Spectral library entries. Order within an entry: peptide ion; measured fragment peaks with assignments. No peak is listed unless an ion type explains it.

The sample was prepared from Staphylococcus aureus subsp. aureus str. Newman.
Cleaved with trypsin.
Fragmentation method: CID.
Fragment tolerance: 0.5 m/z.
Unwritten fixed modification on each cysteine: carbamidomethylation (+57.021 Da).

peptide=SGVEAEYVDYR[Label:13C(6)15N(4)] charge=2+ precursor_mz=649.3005
[
> 244.2 [9] "b3"
> 345.3 [4] "a4"
> 348.2 [39] "y2"
> 355.3 [7] "b4-H2O"
> 373.3 [17] "b4"
> 416.2 [5] "a5"
> 426.2 [9] "b5-H2O"
> 444.2 [24] "b5"
> 463.2 [41] "y3"
> 555.3 [18] "b6-H2O"
> 556.5 [4] "b6-H2O isotope"
> 562.3 [40] "y4"
> 573.3 [29] "b6"
> 574.4 [4] "b6 isotope"
> 577.4 [14] "y9²⁺"
> 640.5 [31] "precursor-H2O²⁺"
> 718.5 [10] "b7-H2O"
> 725.4 [85] "y5"
> 736.3 [29] "b7"
> 835.4 [30] "b8"
> 854.4 [100] "y6"
> 925.5 [88] "y7"
> 950.5 [22] "b9"
> 1054.5 [67] "y8"
> 1113.6 [4] "b10"
]
Assignment confidence: 0.99

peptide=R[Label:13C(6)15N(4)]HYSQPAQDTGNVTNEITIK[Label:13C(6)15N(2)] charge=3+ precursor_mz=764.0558
[
> 547.4 [29] "b9²⁺"
> 588.9 [33] "b10-H2O²⁺"
> 617.5 [23] "b11-H2O²⁺"
> 626.4 [17] "b11²⁺"
> 682.4 [94] "b5"
> 709.0 [11] "y19³⁺"
> 711.9 [24] "y13-H2O²⁺"
> 725.5 [25] "y6"
> 733.0 [100] "b13²⁺"
> 783.5 [14] "b14²⁺"
> 805.2 [57] "y15²⁺"
> 826.5 [93] "y7"
> 827.6 [20] "y7 isotope"
> 905.0 [26] "b16²⁺"
> 925.4 [34] "y8"
> 960.4 [11] "b8-H2O"
> 961.4 [39] "b17²⁺ or b8-NH3"
> 978.6 [17] "b8"
> 1039.7 [21] "y9"
> 1096.6 [42] "y10"
> 1197.8 [15] "y11"
> 1312.8 [13] "y12"
> 1313.8 [11] "y12 isotope"
]
Assignment confidence: 0.99